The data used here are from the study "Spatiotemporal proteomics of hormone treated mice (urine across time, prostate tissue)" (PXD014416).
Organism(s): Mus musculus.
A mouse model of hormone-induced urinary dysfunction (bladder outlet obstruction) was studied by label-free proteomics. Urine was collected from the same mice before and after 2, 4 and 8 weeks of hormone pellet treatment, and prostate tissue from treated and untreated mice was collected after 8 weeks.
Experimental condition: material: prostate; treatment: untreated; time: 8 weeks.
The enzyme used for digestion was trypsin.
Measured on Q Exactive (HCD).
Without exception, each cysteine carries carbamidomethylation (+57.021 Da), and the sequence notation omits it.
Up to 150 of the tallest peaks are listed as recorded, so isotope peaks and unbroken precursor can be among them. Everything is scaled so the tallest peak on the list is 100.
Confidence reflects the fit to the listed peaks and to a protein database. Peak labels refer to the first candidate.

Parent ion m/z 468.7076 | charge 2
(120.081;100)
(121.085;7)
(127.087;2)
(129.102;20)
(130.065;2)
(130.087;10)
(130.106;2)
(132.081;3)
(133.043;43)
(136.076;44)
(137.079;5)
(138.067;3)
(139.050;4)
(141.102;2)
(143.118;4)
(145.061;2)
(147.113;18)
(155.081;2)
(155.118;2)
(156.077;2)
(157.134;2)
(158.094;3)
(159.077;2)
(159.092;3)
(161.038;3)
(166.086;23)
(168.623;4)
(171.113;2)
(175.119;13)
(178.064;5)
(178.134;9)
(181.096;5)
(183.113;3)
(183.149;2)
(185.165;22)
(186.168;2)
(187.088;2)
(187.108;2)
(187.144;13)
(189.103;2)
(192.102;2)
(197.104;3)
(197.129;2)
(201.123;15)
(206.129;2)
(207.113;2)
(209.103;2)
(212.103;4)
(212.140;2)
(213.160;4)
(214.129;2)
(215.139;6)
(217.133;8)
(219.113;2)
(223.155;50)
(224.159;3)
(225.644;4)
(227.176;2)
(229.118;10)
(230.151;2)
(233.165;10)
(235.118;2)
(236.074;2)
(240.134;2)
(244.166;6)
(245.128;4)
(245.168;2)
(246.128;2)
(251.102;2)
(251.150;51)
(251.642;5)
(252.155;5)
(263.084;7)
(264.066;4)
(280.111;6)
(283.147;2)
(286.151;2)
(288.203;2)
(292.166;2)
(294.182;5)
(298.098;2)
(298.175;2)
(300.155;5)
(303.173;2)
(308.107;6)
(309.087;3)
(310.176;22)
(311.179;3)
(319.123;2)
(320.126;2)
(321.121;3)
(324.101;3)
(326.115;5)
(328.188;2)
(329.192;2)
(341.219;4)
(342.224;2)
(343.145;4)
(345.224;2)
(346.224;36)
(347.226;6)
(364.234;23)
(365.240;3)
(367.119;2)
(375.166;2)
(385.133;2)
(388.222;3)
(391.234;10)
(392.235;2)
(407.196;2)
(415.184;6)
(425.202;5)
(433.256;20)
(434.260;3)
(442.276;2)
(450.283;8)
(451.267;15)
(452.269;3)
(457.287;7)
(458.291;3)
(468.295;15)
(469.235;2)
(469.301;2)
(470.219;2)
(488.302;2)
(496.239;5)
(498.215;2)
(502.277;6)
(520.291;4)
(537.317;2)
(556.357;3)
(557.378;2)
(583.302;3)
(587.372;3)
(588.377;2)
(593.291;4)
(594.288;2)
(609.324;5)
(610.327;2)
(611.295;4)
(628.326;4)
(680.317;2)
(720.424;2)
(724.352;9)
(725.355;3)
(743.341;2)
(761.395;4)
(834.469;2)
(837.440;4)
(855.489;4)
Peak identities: 166.086 y1, 326.115 y2, 251.150 b2, 364.234 b3, 451.267 b4, 611.295 b5, 308.107 y2-H2O, 346.224 b3-H2O, 433.256 b4-H2O, 217.133 b4-H2O²⁺, 593.291 b5-H2O, 223.155 a2, 583.302 a5, 120.081 immonium F, 133.043 immonium C(cam), 121.085 immonium F isotope, 224.159 a2 isotope, 252.155 b2 isotope, 347.226 b3-H2O isotope, 365.240 b3 isotope, 434.260 b4-H2O isotope, 452.269 b4 isotope
Candidates, best first:
1. HILSCCF	0.95
PTMs: only the fixed ones | Calculated mass: 935.3993 Da | Error: +1.4 ppm | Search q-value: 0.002 | Protein match: Protein-glutamine gamma-glutamyltransferase 4 (Tgm4, Q8BZH1) | Location: 177-183 | Order not fixed by the main ion series: H1-I2